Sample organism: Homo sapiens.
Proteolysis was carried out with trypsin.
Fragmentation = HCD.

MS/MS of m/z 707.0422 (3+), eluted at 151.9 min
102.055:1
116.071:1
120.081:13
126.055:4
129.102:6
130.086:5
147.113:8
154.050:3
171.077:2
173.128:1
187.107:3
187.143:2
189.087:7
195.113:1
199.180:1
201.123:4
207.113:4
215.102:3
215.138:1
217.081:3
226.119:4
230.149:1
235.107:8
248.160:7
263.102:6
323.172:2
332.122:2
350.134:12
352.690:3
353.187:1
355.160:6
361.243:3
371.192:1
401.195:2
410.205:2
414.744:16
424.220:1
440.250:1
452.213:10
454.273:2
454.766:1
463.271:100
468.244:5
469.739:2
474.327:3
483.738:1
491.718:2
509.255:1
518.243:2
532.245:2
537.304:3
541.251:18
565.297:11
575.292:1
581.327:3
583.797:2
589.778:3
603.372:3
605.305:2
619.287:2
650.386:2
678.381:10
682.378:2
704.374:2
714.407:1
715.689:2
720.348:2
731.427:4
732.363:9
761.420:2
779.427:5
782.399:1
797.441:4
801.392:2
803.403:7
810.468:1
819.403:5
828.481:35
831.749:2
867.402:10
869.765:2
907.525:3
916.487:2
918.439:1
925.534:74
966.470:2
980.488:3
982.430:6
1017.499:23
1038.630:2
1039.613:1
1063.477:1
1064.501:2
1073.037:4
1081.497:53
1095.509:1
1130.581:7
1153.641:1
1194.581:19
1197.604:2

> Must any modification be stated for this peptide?
Yes. The peptide carries the following: oxidation on M3.

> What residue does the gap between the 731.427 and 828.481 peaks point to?
The gap is 97.054, which matches proline (P), residue mass 97.053.

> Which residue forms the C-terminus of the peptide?
K (lysine).

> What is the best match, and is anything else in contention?
VDM[+15.9949]RTISFDIPPQEILTK
ID confidence: 99%
Runners-up: nothing close

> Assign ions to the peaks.
imm E	102.055
y2-NH3++	116.071
imm F	120.081
y1-H2O+	129.102
y1-NH3+	130.086
y1+	147.113
internal IS-CO	173.128
a2+	187.107
internal TI-CO	187.143
internal PP	195.113
internal IS	201.123
internal SF-CO	207.113
b2+	215.102
internal TI	215.138
internal PQ	226.119
y2-H2O+	230.149
internal SF	235.107
y2+	248.160
internal FD	263.102
internal PPQ	323.172
internal SFD-H2O	332.122
internal SFD	350.134
internal PQE	355.160
y3+	361.243
internal QEI	371.192
b7-H2O++	401.195
b7++	410.205
y7++	414.744
internal PPQE	452.213
y8++	463.271
internal PQEI	468.244
y4+	474.327
b8++	483.738
b4+	518.243
b9-H2O++	532.245
b9++	541.251
internal PPQEI	565.297
internal PQEIL	581.327
y5+	603.372
b5+	619.287
internal PPQEIL	678.381
internal PQEILT	682.378
a6+	704.374
y6-NH3+	714.407
y6+	731.427
b6+	732.363
b7-H2O+	801.392
y7-H2O+	810.468
b7+	819.403
y7+	828.481
y8-H2O+	907.525
y8+	925.534
b8+	966.470
b9-CH4SO+	1017.499
b9-H2O+	1063.477
b9+	1081.497
b10-CH4SO+	1130.581
y10+	1153.641
b10+	1194.581

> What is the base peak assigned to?
m/z 463.271 = y8++; the last 8 residues (PPQEILTK), charge 2+.

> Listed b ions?
b2, b4, b5, b6, b7, b8, b9 and b10.

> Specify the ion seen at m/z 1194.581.
m/z 1194.581, ion b10+, the first 10 residues (VDMRTISFDI), charge 1+.

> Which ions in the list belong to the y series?
y1, y2, y3, y4, y5, y6, y7, y8 and y10.